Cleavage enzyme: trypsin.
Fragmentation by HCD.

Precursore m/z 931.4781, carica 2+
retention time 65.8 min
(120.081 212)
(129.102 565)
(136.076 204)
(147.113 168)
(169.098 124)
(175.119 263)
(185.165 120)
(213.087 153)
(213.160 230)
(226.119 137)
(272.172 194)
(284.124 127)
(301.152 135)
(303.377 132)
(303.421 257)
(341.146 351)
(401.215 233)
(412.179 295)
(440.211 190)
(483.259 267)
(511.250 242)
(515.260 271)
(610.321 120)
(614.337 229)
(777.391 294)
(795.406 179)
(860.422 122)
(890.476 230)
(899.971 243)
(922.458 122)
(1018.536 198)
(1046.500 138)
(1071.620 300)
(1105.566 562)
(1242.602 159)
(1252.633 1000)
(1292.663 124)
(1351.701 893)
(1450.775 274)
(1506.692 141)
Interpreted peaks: 120.08 [imm F], 136.08 [imm Y], 169.10 [b2], 175.12 [y1], 213.09 [int PD], 284.12 [b3], 341.15 [int PDQ], 401.22 [y3], 412.18 [b4], 440.21 [int PDQV], 483.26 [a5], 511.25 [b5], 515.26 [y4], 610.32 [b6], 777.39 [y6], 890.48 [y7], 1018.54 [y8], 1105.57 [y9], 1252.63 [y10], 1351.70 [y11], 1450.78 [y12]
Best match: APDQVVFSQLYVNPER (high)
Intensity explained: 64% | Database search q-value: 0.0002